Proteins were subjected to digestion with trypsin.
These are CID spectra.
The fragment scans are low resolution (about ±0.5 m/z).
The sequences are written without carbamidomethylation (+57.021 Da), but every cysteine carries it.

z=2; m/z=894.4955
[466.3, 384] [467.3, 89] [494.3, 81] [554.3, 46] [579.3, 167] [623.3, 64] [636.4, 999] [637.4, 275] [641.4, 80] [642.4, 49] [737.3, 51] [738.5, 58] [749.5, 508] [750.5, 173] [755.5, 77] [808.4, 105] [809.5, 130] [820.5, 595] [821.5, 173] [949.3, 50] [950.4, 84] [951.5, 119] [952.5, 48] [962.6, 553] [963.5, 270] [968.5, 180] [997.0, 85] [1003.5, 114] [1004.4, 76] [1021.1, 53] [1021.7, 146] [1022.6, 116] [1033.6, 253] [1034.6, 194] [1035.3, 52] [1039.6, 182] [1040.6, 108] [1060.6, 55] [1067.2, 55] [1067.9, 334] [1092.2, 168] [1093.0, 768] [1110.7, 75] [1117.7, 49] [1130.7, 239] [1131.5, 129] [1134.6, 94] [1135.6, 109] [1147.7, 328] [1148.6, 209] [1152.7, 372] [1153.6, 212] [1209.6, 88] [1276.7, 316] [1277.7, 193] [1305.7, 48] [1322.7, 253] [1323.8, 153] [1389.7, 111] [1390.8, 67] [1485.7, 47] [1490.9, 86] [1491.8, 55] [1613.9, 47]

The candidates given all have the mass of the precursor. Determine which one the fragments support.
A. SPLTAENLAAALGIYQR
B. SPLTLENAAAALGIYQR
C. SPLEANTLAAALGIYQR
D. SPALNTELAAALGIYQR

Pick B, SPLTLENAAAALGIYQR.

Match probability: 90%
Fragment annotation: 466.3: y3 | 467.3: y3+i | 494.3: b5-H2O | 579.3: y4 | 623.3: b6-H2O | 636.4: y5 | 637.4: y5+i | 641.4: b6 | 738.5: b7-NH3 | 749.5: y6 | 750.5: y6+i | 755.5: b7 | 808.4: b8-H2O | 809.5: b8-NH3 | 820.5: y7 | 821.5: y7+i | 950.4: b10-H2O | 951.5: b10-NH3 | 952.5: b10-NH3+i | 962.6: y9 | 963.5: y9+i | 968.5: b10 | 1033.6: y10 | 1034.6: y10+i | 1039.6: b11 | 1040.6: b11+i | 1130.7: y11-NH3 | 1131.5: y11-NH3+i | 1134.6: b12-H2O | 1135.6: b12-NH3 | 1147.7: y11 | 1148.6: y11+i | 1152.7: b12 | 1153.6: b12+i | 1209.6: b13 | 1276.7: y12 | 1277.7: y12+i | 1305.7: b14-NH3 | 1322.7: b14 | 1323.8: b14+i | 1389.7: y13 | 1390.8: y13+i | 1485.7: b15 | 1490.9: y14 | 1491.8: y14+i | 1613.9: b16